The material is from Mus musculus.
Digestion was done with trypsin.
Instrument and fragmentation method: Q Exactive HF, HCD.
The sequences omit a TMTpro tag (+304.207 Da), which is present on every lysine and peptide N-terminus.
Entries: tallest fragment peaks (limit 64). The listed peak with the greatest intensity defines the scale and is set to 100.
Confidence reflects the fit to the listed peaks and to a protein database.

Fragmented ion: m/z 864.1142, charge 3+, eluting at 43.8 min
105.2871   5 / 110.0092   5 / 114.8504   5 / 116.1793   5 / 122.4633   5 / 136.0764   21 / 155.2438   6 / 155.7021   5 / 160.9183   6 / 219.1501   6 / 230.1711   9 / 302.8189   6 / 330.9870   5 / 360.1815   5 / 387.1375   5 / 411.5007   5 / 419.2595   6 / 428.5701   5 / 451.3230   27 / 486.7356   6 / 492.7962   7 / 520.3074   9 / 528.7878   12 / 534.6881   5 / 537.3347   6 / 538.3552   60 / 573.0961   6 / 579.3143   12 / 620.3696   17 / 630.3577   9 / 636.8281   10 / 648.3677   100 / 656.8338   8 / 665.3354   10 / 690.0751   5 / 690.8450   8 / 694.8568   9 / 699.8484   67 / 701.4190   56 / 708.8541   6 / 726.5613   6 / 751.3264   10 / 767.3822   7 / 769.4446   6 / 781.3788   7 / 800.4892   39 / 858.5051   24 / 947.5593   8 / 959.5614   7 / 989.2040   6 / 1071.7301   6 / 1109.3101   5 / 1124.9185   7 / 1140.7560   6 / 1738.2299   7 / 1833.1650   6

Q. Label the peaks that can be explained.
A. imm(Y) = 136.0764, b1+ = 419.2595, y1+ = 451.3230, b2+ = 520.3074, y2+ = 538.3552, a3+ = 620.3696, b3-H2O+ = 630.3577, b3+ = 648.3677, y3+ = 701.4190, y4+ = 800.4892, b5+ = 858.5051, y5+ = 947.5593

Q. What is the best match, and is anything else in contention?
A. NTQPIM[+15.9949]DTDGSYFVYSK
Probability: 0.99